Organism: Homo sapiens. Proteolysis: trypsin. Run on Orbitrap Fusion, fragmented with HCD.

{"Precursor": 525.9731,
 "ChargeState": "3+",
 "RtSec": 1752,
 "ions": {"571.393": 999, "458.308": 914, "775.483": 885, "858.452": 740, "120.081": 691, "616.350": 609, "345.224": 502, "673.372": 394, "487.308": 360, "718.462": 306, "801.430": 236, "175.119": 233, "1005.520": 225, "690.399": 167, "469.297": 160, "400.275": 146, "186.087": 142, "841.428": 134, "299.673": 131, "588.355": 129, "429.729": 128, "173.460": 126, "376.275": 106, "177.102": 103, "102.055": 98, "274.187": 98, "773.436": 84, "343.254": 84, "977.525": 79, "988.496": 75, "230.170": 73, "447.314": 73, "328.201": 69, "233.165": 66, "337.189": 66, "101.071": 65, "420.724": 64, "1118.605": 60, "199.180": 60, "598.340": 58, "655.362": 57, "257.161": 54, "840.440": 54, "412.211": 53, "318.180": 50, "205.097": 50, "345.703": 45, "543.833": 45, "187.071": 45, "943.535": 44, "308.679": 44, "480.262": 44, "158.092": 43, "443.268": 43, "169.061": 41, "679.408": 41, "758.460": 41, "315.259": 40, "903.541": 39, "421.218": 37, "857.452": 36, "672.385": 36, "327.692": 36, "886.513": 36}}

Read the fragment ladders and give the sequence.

Neutral precursor mass: 1574.897 Da, from m/z 525.9731 at charge 3+.

The y ions, taken from the C-terminus, build up from water plus a proton (19.018):
y1 175.119: +156.101 = R
y2 274.187: +99.068 = V
y3 345.224: +71.037 = A
y4 458.308: +113.084 = L/I
y5 571.393: +113.085 = L/I
y6 718.462: +147.069 = F
y7 775.483: +57.021 = G
y8 903.541: +128.058 = Q
From the final y ion to the full peptide (MH+): 672.36 = a gap of unknown composition

b series, read from the N-terminus, starting from a proton (1.007):
b1 343.254: +342.247 = L/I with the terminal +229.16
b2 400.275: +57.021 = G
b3 487.308: +87.033 = S
b4 616.350: +129.042 = E
b5 673.372: +57.022 = G
b6 801.430: +128.058 = Q
b7 858.452: +57.022 = G
b8 1005.520: +147.068 = F
b9 1118.605: +113.085 = L/I

So the match is [TMT6plex]-IGSEGQGFLIAVR, and its mass works out to 1574.898 Da. The masses do not tell L from I, so that choice is not read from the ladders.

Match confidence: very high
Fragment assignments:
175.12 y1
274.19 y2
345.22 y3
458.31 y4
571.39 y5
718.46 y6
775.48 y7
903.54 y8
343.25 b1
400.28 b2
487.31 b3
616.35 b4
673.37 b5
801.43 b6
858.45 b7
1005.52 b8
1118.61 b9
158.09 y1-NH3
257.16 y2-NH3
328.20 y3-NH3
758.46 y7-NH3
886.51 y8-NH3
943.54 y9-NH3
469.30 b3-H2O
598.34 b4-H2O
655.36 b5-H2O
840.44 b7-H2O
841.43 b7-NH3
988.50 b8-NH3
315.26 a1
588.36 a4
773.44 a6
977.53 a8
169.06 internal EG-H2O
177.10 internal GF-CO
186.09 internal GQ
187.07 internal EG
205.10 internal GF
318.18 internal GFL
101.07 Q immonium
102.06 E immonium
120.08 F immonium
230.17 tag ion